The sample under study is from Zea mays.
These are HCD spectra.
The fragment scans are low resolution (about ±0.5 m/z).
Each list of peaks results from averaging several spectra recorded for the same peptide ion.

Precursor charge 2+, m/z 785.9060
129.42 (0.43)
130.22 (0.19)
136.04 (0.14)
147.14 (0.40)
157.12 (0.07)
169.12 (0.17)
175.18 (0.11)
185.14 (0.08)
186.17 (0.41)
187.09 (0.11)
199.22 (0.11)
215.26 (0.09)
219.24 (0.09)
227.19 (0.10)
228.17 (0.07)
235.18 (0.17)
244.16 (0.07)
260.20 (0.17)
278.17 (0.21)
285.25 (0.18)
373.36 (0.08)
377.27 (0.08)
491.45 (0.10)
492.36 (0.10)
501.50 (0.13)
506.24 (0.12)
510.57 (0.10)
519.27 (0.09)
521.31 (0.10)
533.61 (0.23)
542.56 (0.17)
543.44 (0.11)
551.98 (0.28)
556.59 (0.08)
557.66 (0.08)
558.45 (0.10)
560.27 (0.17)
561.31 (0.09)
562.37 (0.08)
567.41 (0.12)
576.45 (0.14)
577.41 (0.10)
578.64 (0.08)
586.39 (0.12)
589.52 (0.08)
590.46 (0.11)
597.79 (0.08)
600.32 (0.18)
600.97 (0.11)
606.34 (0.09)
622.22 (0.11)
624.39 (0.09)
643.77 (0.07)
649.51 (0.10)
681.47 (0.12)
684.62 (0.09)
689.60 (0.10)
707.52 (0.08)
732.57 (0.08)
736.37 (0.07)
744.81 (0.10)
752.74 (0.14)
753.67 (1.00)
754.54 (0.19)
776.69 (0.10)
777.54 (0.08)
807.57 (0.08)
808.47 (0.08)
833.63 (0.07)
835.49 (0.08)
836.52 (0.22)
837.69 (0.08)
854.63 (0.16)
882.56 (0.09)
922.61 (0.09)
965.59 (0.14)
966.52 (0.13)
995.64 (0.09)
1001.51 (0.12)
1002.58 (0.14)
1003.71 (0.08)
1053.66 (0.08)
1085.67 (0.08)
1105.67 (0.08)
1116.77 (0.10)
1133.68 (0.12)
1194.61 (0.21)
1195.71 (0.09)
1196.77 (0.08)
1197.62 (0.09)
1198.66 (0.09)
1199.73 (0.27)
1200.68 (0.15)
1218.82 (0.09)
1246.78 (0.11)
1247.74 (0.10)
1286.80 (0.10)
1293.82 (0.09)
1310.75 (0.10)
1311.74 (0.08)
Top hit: GQVSPHEFLQAVMK
Reliability: 99%
Modified residues: none
Formula: C70H111N19O20S
Intensity explained: 31%
Fragment ions: y1+ (147.14) | b2-NH3+ (169.12) | b2+ (186.17) | y2-H2O+ (260.20) | y2+ (278.17) | b3+ (285.25) | y3+ (377.27) | y9++ (551.98) | y5+ (576.45) | b6+ (606.34) | y11++ (643.77) | y6+ (689.60) | a7+ (707.52) | y7+ (836.52) | y7+ isotope (837.69) | b8+ (882.56) | y8+ (965.59) | b9+ (995.64) | y9-NH3+ (1085.67) | b10-H2O+ (1105.67) | b11+ (1194.61) | b11+ isotope (1195.71) | y10+ (1199.73) | y10+ isotope (1200.68) | y11+ (1286.80) | b12+ (1293.82)